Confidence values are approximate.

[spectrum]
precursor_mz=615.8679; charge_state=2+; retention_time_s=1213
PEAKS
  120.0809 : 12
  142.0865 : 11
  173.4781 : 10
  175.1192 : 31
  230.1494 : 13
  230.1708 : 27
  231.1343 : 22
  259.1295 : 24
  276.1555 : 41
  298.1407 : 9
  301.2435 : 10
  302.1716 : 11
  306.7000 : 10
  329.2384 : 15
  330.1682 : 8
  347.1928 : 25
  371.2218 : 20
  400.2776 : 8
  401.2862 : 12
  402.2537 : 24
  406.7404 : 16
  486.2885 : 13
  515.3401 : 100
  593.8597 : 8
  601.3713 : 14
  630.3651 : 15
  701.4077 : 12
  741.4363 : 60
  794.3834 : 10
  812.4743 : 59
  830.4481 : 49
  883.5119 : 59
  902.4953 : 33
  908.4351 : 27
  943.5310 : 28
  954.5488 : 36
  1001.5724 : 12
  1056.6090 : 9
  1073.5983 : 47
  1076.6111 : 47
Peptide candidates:
- (+229.16)-VATEAELLR, firm
Modifications: a TMT 6/10/11-plex tag on the N-terminus; Chemical formula: C51[13C]4H96N13[15N]O17; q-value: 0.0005; Protein's organism: Chlamydomonas reinhardtii; Order taken from the database: T3-E4
Identified fragments:
b6	830.4481
y8	902.4953
y1	175.1192
b7	943.5310
intact tag	230.1708
b1	329.2384
b4	630.3651
y5	601.3713
y3	401.2862
b5	701.4077
a1	301.2435
b8	1056.6090
b2	400.2776

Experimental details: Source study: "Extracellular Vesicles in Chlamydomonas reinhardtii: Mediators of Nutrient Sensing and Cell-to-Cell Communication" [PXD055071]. The sample material stems from Chlamydomonas reinhardtii. The sample: material: extracellular vesicles from culture medium. The peptides result from digestion with trypsin. Spectra from Orbitrap Fusion, fragmentation method HCD.